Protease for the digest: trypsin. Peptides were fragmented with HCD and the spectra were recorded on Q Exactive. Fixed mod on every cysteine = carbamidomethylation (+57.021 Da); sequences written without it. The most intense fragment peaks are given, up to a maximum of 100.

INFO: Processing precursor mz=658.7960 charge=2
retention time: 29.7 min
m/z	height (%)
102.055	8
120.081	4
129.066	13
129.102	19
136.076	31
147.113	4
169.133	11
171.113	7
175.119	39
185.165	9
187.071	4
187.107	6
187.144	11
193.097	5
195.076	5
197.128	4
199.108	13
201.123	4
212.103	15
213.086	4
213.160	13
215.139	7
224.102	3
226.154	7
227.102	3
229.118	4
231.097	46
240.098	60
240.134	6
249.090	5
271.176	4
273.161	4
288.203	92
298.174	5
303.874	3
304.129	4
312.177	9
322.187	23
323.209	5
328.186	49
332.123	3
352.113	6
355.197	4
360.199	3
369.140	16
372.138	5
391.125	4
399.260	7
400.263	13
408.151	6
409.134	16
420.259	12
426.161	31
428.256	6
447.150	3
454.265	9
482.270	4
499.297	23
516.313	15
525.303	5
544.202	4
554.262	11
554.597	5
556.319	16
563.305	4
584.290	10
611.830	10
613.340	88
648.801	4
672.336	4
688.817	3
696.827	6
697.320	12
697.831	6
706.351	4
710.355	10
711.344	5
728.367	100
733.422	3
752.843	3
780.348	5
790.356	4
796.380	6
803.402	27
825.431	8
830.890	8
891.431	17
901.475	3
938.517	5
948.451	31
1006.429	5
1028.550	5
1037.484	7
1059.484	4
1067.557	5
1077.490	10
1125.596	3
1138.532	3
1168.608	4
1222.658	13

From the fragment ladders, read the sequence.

Precursor at m/z 658.7960 and 2+, hence neutral mass 1315.577 Da.

From a start of water plus a proton (19.018), the y ions read from the C-terminal end:
y1 175.119: +156.101 = R
y2 288.203: +113.084 = L/I
y4 499.297: +211.094 = possibly N + P (order not shown)
y5 556.319: +57.022 = G
y6 613.340: +57.021 = G
y7 728.367: +115.027 = D
y8 891.431: +163.064 = Y
y9 948.451: +57.020 = G
y10 1077.490: +129.039 = E
Interval from the last y ion to the full peptide (MH+): 239.09 = residues not identified by this step

b series, read from the N-terminus, starting from a proton (1.007):
b? 240.098: +239.091 = residues not identified by this step
b? 369.140: +129.042 = E
b? 426.161: +57.021 = G

From these steps alone: [239.091]EGYDGG[211.094]LR. Any L could be I.

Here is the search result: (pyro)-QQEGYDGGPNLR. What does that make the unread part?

239.091 = (pyro)-QQ (calculated 239.091)
211.094 = PN (calculated 211.096)
Its calculated mass is 1315.579 Da, and the precursor gives 1315.577.

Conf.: almost certain
Fragment assignments:
175.119 → y1
288.203 → y2
499.297 → y4
556.319 → y5
613.340 → y6
728.367 → y7
891.431 → y8
948.451 → y9
1077.490 → y10
240.098 → b2
369.140 → b3
426.161 → b4
271.176 → y2-NH3
482.270 → y4-NH3
710.355 → y7-H2O
711.344 → y7-NH3
1059.484 → y10-H2O
352.113 → b3-NH3
408.151 → b4-H2O
409.134 → b4-NH3
212.103 → a2
187.071 → int(EG)
102.055 → E immonium
136.076 → Y immonium
Probable co-eluting peptide: TPVPEKVPPPKPATPDFR (3+), giving b2 199.108, b3 298.174, y2 322.187, y6 706.351, y7 803.402, y9 1028.550, y10 1125.596, y11 1222.658